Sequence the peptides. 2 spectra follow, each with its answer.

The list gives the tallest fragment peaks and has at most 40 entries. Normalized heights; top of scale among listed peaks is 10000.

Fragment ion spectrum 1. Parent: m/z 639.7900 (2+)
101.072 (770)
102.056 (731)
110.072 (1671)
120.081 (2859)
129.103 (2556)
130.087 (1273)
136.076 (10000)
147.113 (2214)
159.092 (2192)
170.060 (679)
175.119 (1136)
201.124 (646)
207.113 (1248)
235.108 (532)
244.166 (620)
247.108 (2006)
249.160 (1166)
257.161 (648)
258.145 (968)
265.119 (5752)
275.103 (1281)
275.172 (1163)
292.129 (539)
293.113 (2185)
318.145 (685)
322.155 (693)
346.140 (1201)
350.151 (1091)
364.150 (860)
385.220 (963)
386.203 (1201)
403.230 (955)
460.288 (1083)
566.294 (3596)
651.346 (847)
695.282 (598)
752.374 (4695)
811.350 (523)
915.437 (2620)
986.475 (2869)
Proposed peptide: Q(deam)YAYWYQQK (0.99)
Share of listed intensity explained: 80%
Identified fragments:
101.072 (770) (immonium Q)
102.056 (731) (a1)
110.072 (1671) (?)
120.081 (2859) (?)
129.103 (2556) (y1-H2O)
130.087 (1273) (y1-NH3)
136.076 (10000) (immonium Y)
147.113 (2214) (y1)
159.092 (2192) (immonium W)
170.060 (679) (?)
175.119 (1136) (?)
201.124 (646) (?)
207.113 (1248) (int YA-CO)
235.108 (532) (int YA)
244.166 (620) (?)
247.108 (2006) (?)
249.160 (1166) (?)
257.161 (648) (y2-H2O)
258.145 (968) (y2-NH3)
265.119 (5752) (a2)
275.103 (1281) (b2-H2O)
275.172 (1163) (y2)
292.129 (539) (int YQ)
293.113 (2185) (b2)
318.145 (685) (?)
322.155 (693) (int YW-CO)
346.140 (1201) (b3-H2O)
350.151 (1091) (int YW)
364.150 (860) (b3)
385.220 (963) (y3-H2O)
386.203 (1201) (y3-NH3)
403.230 (955) (y3)
460.288 (1083) (?)
566.294 (3596) (y4)
651.346 (847) (?)
695.282 (598) (b5-H2O)
752.374 (4695) (y5)
811.350 (523) (?)
915.437 (2620) (y6)
986.475 (2869) (y7)

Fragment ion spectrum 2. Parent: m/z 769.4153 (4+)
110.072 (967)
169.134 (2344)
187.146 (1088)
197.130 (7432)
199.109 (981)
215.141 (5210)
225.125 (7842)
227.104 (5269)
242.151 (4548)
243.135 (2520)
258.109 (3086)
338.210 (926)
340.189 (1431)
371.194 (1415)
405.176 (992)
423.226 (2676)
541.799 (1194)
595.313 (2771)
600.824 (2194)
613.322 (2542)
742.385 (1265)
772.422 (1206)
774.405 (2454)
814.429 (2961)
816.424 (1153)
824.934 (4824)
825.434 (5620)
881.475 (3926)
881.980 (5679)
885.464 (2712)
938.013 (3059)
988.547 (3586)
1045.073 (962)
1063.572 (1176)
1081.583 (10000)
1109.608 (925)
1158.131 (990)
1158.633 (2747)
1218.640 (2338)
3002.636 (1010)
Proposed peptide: (ac)-SIIQEFPEITILTTEVHPVAPTHFGQK (0.99)
Share of listed intensity explained: 92%
Identified fragments:
110.072 (967) (immonium H)
169.134 (2344) (int PV-CO)
187.146 (1088) (?)
197.130 (7432) (int PV)
199.109 (981) (int PT)
215.141 (5210) (a2)
225.125 (7842) (b2-H2O)
227.104 (5269) (int PE)
242.151 (4548) (int IQ)
243.135 (2520) (b2)
258.109 (3086) (int QE)
338.210 (926) (b3-H2O)
340.189 (1431) (int PEI)
371.194 (1415) (int IQE)
405.176 (992) (int QEF)
423.226 (2676) (?)
541.799 (1194) (?)
595.313 (2771) (b5-H2O)
600.824 (2194) (y11-H2O(2+))
613.322 (2542) (b5)
742.385 (1265) (b6-H2O)
772.422 (1206) (y21(3+))
774.405 (2454) (y14(2+))
814.429 (2961) (y7)
816.424 (1153) (y15-NH3(2+))
824.934 (4824) (y15(2+))
825.434 (5620) (y15(2+) isotope)
881.475 (3926) (y16(2+))
881.980 (5679) (y16(2+) isotope)
885.464 (2712) (y8)
938.013 (3059) (y17(2+))
988.547 (3586) (y18(2+))
1045.073 (962) (y19(2+))
1063.572 (1176) (y10-H2O)
1081.583 (10000) (y10)
1109.608 (925) (y20(2+))
1158.131 (990) (y21(2+))
1158.633 (2747) (?)
1218.640 (2338) (y11)
3002.636 (1010) (?)

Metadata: The sample is from Homo sapiens. The protease used was trypsin. The method of fragmentation was HCD.